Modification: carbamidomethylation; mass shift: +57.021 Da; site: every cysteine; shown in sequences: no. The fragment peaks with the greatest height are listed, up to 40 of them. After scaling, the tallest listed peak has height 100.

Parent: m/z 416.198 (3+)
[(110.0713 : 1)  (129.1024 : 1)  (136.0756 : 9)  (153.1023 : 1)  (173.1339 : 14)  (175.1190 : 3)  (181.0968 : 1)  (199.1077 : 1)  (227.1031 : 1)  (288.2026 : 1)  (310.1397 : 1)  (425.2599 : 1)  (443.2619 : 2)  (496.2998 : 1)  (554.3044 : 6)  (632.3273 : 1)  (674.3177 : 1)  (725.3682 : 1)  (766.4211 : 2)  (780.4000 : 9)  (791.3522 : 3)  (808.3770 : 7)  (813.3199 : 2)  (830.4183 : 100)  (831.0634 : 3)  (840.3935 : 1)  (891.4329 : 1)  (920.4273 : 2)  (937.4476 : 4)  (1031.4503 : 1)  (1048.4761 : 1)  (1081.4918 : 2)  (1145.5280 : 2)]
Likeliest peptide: TPE[-18.0106]PDNDAHLR (35%)
Precursor neutral mass: 1245.572 Da
Annotation:
[(110.0713 : 1) [immonium H]  (129.1024 : 1) [unknown]  (136.0756 : 9) [unknown]  (153.1023 : 1) [unknown]  (173.1339 : 14) [unknown]  (175.1190 : 3) [y1]  (181.0968 : 1) [b2-H2O]  (199.1077 : 1) [b2]  (227.1031 : 1) [unknown]  (288.2026 : 1) [y2]  (310.1397 : 1) [b3]  (425.2599 : 1) [y3]  (443.2619 : 2) [unknown]  (496.2998 : 1) [y4]  (554.3044 : 6) [unknown]  (632.3273 : 1) [unknown]  (674.3177 : 1) [unknown]  (725.3682 : 1) [y6]  (766.4211 : 2) [unknown]  (780.4000 : 9) [unknown]  (791.3522 : 3) [unknown]  (808.3770 : 7) [unknown]  (813.3199 : 2) [unknown]  (830.4183 : 100) [unknown]  (831.0634 : 3) [unknown]  (840.3935 : 1) [y7]  (891.4329 : 1) [unknown]  (920.4273 : 2) [y8-NH3]  (937.4476 : 4) [y8]  (1031.4503 : 1) [y9-NH3]  (1048.4761 : 1) [y9]  (1081.4918 : 2) [unknown]  (1145.5280 : 2) [y10]]

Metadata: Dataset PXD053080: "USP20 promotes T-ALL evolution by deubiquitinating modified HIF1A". The sample under study is from Homo sapiens. Experimental condition: material: cell lysate immunoprecipitate; genotype: USP20-Flag overexpression; treatment: anti-Flag (USP20-Flag) pull-down. Proteolysis: trypsin. Acquired on Orbitrap Exploris 480. The software merged each recognised isotope cluster into one peak at charge 1.